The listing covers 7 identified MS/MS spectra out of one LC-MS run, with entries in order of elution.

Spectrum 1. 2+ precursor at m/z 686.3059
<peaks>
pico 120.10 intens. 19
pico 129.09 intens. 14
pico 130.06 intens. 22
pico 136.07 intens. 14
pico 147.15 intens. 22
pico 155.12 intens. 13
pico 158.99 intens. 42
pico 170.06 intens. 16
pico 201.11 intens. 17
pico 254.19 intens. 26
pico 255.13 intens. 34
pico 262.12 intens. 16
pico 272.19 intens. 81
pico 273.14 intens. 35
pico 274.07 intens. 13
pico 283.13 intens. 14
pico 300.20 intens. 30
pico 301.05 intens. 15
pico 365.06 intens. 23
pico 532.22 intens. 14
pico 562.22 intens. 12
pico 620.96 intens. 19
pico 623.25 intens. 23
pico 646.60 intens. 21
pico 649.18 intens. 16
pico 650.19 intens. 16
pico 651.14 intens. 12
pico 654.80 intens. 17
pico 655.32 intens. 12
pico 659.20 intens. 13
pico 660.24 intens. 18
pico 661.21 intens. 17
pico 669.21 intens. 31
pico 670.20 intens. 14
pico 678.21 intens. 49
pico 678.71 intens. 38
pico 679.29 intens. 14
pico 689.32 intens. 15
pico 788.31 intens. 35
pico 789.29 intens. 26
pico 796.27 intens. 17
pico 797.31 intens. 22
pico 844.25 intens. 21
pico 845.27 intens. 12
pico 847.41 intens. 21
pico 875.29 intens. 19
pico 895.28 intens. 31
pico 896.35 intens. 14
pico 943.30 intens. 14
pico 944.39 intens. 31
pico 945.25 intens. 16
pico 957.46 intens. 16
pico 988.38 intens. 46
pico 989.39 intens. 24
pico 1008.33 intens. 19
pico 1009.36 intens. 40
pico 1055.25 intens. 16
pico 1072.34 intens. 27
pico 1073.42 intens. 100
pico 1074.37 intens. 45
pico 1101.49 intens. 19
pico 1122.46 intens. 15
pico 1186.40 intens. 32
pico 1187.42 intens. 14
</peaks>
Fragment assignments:
| m/z | ion |
|---|---|
| 147.15 | y1 +K |
| 262.12 | y2 +D |
| 562.22 | y4 +NW |
| 649.18 | y5 +S |
| 796.27 | y6 +F |
| 943.30 | y7 +M[Oxidation] |
| 1072.34 | y8 +E |
| 300.20 | b2 +WL |
| 129.09 | y1-H2O |
| 130.06 | y1-NH3 |
| 272.19 | a2 |
| 678.21 | prec-NH3²⁺ |
| 120.10 | F immonium |
Interpretation: WLEM[Oxidation]FSNWDK
Reliability: confident, 99%

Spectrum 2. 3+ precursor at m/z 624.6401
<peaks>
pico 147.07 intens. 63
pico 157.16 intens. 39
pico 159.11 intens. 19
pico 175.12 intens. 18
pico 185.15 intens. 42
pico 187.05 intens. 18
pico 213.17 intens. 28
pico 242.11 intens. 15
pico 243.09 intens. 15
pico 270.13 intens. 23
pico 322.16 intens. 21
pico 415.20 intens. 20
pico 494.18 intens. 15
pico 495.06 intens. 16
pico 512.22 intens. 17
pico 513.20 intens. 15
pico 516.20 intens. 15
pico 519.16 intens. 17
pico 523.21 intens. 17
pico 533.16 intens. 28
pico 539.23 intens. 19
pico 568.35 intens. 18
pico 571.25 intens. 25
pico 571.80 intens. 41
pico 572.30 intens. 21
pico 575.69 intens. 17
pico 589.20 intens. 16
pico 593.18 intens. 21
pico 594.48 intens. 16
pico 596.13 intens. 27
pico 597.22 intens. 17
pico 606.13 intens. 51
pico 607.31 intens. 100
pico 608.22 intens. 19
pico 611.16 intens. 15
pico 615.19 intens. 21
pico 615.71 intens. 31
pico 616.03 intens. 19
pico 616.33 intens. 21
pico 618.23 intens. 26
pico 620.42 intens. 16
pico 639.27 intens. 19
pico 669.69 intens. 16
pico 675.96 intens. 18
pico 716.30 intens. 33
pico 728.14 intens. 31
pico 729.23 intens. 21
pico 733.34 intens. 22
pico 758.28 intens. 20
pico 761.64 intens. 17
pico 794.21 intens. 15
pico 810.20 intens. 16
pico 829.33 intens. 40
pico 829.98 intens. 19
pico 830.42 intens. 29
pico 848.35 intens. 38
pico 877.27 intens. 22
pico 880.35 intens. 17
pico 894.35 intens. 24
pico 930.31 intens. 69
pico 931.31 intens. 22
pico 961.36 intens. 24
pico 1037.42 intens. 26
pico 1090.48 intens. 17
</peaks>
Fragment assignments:
| m/z | ion |
|---|---|
| 175.12 | y1 +R |
| 728.14 | y6 |
| 829.33 | y7 +T |
| 930.31 | y8 +T |
| 185.15 | b2 +AL |
| 716.30 | b7 |
| 157.16 | a2 |
| 415.20 | b4 or b8²⁺ |
| 931.31 | y8 13C |
Interpretation: ALETSVDLITTGDFM[Oxidation]SR
Reliability: probable, 90%

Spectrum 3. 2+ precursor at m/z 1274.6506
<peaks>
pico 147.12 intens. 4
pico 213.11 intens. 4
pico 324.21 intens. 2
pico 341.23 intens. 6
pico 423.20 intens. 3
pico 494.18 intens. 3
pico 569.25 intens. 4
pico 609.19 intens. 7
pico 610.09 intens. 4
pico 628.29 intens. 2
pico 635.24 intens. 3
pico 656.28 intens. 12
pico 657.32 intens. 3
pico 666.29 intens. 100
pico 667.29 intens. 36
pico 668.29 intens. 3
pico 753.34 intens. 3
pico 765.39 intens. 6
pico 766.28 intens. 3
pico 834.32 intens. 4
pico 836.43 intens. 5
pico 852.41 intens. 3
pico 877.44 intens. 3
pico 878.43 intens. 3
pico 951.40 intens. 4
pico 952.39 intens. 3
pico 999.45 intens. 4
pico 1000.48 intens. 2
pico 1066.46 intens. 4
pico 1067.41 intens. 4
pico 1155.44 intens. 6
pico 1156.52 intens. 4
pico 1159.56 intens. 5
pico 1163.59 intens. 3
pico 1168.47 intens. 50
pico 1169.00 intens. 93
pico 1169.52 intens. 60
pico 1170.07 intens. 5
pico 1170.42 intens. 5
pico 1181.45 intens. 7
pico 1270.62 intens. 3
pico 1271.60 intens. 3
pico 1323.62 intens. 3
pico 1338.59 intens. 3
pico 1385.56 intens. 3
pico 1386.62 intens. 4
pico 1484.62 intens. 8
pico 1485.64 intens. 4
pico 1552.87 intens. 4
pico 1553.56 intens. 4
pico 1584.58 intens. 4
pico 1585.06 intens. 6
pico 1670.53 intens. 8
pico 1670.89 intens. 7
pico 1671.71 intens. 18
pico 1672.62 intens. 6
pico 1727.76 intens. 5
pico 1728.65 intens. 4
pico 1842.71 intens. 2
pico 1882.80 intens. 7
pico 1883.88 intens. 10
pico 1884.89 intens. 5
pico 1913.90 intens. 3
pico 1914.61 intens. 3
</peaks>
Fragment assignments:
| m/z | ion |
|---|---|
| 569.25 | y5 |
| 666.29 | y6 +P |
| 765.39 | y7 +V |
| 836.43 | y8 +A |
| 999.45 | y9 +Y |
| 1155.44 | y11 +GV |
| 1270.62 | y12 +D |
| 1385.56 | y13 +D |
| 1484.62 | y14 +V |
| 1670.89 | y16 +SV |
| 1727.76 | y17 +G |
| 1842.71 | y18 +D |
| 1913.90 | y19 +A |
| 1169.00 | y23²⁺ |
| 213.11 | b2 +VL |
| 635.24 | b6 |
| 878.43 | b9 +ADG |
| 1163.59 | b12 +SVV |
| 1882.80 | b19 |
| 667.29 | y6 13C |
| 766.28 | y7 13C |
| 1000.48 | y9 13C |
| 1156.52 | y11 13C |
| 1271.60 | y12 13C |
| 1485.64 | y14 13C |
| 1728.65 | y17 13C |
Interpretation: VLPPEVADGSVVDDGVYAVPPPAER
Reliability: confident, 99%

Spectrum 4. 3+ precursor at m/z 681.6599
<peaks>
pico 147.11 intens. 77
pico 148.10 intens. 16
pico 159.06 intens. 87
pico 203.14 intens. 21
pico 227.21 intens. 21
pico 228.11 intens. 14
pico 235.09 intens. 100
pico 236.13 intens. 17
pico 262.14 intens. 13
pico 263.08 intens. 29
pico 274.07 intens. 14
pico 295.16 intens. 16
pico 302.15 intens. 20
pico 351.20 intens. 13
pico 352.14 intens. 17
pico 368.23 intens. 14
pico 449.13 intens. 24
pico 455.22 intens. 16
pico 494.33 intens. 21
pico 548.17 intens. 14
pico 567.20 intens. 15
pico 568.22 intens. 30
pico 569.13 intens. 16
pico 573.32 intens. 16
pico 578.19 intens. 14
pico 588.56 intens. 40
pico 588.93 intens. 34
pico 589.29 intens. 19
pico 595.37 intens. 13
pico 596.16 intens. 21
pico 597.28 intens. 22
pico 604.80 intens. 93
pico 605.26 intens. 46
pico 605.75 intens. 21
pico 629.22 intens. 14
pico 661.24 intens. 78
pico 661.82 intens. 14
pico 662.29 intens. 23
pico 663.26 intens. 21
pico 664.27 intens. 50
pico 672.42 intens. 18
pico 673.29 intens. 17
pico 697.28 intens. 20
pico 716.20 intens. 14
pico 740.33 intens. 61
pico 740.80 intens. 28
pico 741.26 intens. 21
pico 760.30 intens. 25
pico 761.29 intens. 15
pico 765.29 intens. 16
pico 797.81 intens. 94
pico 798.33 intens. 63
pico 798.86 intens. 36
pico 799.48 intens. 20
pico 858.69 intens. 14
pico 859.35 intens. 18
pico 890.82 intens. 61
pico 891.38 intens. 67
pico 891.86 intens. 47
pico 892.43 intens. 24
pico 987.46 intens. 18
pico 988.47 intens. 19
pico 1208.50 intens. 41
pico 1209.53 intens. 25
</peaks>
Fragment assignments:
| m/z | ion |
|---|---|
| 661.24 | y5 |
| 760.30 | y6 +V |
| 859.35 | y7 +V |
| 1208.50 | y10 +PDH |
| 604.80 | y10²⁺ |
| 661.82 | y11²⁺ +I |
| 697.28 | y12²⁺ +A |
| 797.81 | y14²⁺ +DS |
| 891.38 | y15²⁺ +W |
| 263.08 | b2 +DF |
| 449.13 | b3 +W |
| 235.09 | a2 |
| 740.33 | y13²⁺ or b13²⁺ |
| 159.06 | W immonium |
| 761.29 | y6 13C |
| 1209.53 | y10 13C |
Interpretation: DFWDSAIPDHVVPEM[Oxidation]LR
Reliability: confident, 99%

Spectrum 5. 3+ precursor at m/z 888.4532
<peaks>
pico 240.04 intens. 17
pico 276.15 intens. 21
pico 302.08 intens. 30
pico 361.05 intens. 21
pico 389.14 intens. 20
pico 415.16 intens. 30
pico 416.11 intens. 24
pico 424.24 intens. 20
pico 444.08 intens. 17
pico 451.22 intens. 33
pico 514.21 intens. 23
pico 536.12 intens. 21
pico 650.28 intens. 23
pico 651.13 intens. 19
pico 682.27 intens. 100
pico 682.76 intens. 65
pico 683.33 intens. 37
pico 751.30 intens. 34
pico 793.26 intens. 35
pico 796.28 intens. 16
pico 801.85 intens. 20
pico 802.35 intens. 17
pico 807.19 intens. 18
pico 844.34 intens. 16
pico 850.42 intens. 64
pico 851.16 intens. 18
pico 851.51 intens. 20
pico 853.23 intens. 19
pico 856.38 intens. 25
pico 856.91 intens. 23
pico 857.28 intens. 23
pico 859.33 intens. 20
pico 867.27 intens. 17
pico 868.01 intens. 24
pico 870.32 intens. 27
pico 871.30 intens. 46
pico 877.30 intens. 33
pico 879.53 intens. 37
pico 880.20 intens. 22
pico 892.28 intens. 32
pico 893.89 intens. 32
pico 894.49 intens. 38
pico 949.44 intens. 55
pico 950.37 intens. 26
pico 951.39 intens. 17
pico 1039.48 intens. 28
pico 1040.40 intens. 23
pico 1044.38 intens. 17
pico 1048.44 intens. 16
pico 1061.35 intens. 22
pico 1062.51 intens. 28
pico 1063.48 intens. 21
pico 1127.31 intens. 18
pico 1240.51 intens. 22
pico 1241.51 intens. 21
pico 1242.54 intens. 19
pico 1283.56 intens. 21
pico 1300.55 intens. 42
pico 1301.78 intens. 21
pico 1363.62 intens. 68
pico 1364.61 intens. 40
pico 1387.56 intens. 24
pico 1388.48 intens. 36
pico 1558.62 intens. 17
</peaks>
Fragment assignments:
| m/z | ion |
|---|---|
| 276.15 | y2 +EK |
| 389.14 | y3 +L |
| 536.12 | y4 +F |
| 650.28 | y5 +N |
| 751.30 | y6 +T |
| 850.42 | y7 +V |
| 949.44 | y8 +V |
| 1062.51 | y9 +L |
| 1363.62 | y12 +PGM[Oxidation] |
| 682.27 | y12²⁺ |
| 802.35 | y15²⁺ +PAA |
| 893.89 | y17²⁺ +PS |
| 877.30 | b9 |
| 1061.35 | b11 +PS |
| 1300.55 | b14 +PAA |
| 859.33 | b9-H2O |
| 1044.38 | b11-NH3 |
| 950.37 | y8 13C |
| 1063.48 | y9 13C |
| 1364.61 | y12 13C |
Interpretation: SGTSTPFAQPSPAAPGM[Oxidation]LVVTNFLEK
Reliability: probable, 90%

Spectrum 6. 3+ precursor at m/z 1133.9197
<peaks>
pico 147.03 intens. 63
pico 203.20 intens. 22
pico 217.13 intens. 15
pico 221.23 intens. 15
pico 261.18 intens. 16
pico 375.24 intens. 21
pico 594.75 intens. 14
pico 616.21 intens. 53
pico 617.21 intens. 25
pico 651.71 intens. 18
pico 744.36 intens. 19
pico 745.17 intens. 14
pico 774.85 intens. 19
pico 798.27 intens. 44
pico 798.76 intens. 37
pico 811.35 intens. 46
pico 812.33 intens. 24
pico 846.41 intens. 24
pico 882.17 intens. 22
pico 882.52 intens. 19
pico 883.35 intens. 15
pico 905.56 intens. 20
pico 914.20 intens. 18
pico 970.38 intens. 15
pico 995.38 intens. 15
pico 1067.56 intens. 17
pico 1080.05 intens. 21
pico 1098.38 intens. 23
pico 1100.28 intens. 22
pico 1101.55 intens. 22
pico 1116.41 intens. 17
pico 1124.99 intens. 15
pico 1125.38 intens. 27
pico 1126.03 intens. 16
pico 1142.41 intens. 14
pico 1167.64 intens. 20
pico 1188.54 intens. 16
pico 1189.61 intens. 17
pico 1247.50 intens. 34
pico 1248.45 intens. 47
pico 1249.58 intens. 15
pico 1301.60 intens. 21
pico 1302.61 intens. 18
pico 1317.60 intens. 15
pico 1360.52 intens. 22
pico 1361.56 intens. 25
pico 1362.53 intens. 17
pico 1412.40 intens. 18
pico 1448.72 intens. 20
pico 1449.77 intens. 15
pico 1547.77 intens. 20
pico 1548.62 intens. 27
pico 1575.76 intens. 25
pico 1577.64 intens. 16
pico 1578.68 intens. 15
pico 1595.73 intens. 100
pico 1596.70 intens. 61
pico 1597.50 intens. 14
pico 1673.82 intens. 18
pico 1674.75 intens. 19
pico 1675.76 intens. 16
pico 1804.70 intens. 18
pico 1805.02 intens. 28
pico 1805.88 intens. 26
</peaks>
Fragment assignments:
| m/z | ion |
|---|---|
| 147.03 | y1 +K |
| 811.35 | y8 |
| 882.52 | y9 +A |
| 995.38 | y10 +L |
| 1595.73 | y16 |
| 798.27 | y16²⁺ |
| 261.18 | b2 +LF |
| 1188.54 | b10 |
| 594.75 | b10²⁺ |
| 1301.60 | b11 +L |
| 1448.72 | b12 +F |
| 1547.77 | b13 +V |
| 774.85 | b13²⁺ |
| 1805.02 | b16 +GSL |
| 1577.64 | y16-H2O |
| 1673.82 | b15-H2O |
| 1167.64 | y12 or b21²⁺ |
| 812.33 | y8 13C |
| 1302.61 | b11 13C |
| 1449.77 | b12 13C |
| 1578.68 | y16-H2O 13C |
| 1596.70 | y16 13C |
| 1674.75 | b15-H2O 13C |
| 1805.88 | b16 13C |
Interpretation: LFGTLLEREELFVGSLPSEDTALAGSQGATYK
Reliability: probable, 90%

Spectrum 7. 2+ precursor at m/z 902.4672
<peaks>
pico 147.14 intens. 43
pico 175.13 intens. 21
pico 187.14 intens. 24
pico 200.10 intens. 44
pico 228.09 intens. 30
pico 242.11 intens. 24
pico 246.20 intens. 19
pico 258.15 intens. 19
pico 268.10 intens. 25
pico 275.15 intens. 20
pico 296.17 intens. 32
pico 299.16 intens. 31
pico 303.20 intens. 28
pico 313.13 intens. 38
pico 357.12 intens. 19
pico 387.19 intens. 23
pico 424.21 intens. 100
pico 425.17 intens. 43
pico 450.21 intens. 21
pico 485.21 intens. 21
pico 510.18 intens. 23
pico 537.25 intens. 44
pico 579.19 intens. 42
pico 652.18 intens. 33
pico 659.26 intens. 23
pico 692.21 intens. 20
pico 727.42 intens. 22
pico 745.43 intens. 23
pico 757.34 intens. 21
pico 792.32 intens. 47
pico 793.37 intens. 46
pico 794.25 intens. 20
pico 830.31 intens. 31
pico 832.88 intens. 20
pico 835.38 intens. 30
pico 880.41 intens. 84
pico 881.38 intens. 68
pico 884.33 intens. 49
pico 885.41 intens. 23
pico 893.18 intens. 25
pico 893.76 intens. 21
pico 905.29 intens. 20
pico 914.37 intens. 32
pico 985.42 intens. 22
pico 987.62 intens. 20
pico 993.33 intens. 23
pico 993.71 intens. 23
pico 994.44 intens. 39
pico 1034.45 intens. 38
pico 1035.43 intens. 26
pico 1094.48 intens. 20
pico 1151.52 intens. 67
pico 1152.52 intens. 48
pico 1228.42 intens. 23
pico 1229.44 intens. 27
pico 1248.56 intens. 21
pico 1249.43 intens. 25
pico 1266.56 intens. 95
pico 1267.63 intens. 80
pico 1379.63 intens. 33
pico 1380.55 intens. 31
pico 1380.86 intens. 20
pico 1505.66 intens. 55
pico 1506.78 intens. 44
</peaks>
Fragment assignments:
| m/z | ion |
|---|---|
| 147.14 | y1 +K |
| 275.15 | y2 +Q |
| 485.21 | y4 +PI |
| 914.37 | y7 +WGW |
| 985.42 | y8 +A |
| 1505.66 | y12 |
| 228.09 | b2 +NL |
| 299.16 | b3 +A |
| 258.15 | y2-NH3 |
| 200.10 | a2 |
| 893.18 | prec-H2O²⁺ |
| 1506.78 | y12 13C |
Interpretation: NLAPFFEAWGWPIQK
Reliability: probable, 90%

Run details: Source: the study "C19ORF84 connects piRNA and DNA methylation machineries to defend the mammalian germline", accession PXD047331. Species: Mus musculus. Proteins were subjected to digestion with trypsin. The peptide ions were fragmented by HCD; the mass spectrometer was Orbitrap Fusion Lumos. Fragment masses are of low resolution, good to about 0.5 m/z.